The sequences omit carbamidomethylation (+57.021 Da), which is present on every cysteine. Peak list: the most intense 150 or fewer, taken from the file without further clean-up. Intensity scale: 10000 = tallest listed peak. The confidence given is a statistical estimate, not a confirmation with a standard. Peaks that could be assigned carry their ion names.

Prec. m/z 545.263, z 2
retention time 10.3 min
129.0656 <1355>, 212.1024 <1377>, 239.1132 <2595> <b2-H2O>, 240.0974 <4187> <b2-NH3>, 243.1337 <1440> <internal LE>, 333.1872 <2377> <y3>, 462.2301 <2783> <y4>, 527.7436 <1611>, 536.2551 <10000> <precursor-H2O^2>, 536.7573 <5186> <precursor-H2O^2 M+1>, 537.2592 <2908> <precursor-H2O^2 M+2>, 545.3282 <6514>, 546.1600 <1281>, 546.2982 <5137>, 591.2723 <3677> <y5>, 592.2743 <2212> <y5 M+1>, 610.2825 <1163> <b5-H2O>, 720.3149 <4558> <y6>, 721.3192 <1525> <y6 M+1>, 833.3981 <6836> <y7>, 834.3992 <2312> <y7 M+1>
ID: QQLEEESAR 0.99
Elemental formula: C43H72N14O19 | Monoisotopic mass: 1088.5098 Da | Explained intensity: 76% | Bonds covered: 5 of 8 | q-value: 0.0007 | Neutral mass: 1088.511 Da | Order taken from the database: S7-R9

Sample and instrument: Recorded for this sample: material: biological traces on historical clothing; extract: SDS-PAGE single band, trypsin digest. The peptides come from proteins digested with trypsin. Measurements were performed with Orbitrap Astral as the instrument.